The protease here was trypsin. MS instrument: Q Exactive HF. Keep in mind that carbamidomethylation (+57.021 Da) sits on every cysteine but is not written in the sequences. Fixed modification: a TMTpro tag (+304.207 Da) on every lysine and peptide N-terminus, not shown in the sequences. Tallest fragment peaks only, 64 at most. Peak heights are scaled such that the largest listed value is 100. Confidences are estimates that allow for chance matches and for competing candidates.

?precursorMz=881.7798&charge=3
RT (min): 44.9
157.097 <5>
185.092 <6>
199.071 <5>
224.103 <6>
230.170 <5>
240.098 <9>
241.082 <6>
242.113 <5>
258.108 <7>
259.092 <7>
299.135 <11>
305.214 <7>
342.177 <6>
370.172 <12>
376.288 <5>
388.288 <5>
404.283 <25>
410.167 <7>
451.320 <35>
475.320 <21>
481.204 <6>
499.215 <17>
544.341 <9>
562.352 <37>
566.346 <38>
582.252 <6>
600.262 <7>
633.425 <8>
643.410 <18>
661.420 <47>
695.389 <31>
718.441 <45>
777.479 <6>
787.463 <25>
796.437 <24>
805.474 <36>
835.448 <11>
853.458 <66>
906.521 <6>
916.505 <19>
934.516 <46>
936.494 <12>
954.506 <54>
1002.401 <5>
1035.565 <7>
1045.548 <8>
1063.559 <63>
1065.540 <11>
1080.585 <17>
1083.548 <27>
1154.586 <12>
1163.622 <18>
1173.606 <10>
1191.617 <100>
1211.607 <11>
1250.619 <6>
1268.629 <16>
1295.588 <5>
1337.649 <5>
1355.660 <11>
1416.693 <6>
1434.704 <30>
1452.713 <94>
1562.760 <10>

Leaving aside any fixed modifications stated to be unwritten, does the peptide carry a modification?
None.

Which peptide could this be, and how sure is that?
  VASVGSEEQPSGGAETGTEDK [99%]

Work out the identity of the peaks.
157.097 int VG; 185.092 int PS; 224.103 int PSG-18; 240.098 int EQ-18; 241.082 int EE-18; 242.113 int PSG; 258.108 int EQ; 259.092 int EE; 299.135 int PSGG; 305.214 intact tag; 370.172 int QPSG; 376.288 a1; 404.283 b1; 451.320 y1; 475.320 b2; 499.215 int PSGGAE; 544.341 b3-18; 562.352 b3; 566.346 y2; 633.425 a4; 643.410 b4-18; 661.420 b4; 695.389 y3; 718.441 b5; 777.479 a6; 787.463 b6-18; 796.437 y4; 805.474 b6; 835.448 y5-18; 853.458 y5; 906.521 a7; 916.505 b7-18; 934.516 b7; 936.494 y6-18; 954.506 y6; 1035.565 a8; 1045.548 b8-18; 1063.559 b8; 1065.540 y7-18; 1083.548 y7; 1154.586 y8; 1163.622 a9; 1173.606 b9-18; 1191.617 b9; 1211.607 y9; 1250.619 y10-18; 1268.629 y10; 1337.649 y11-18; 1355.660 y11; 1434.704 y12-18; 1452.713 y12; 1562.760 y13-18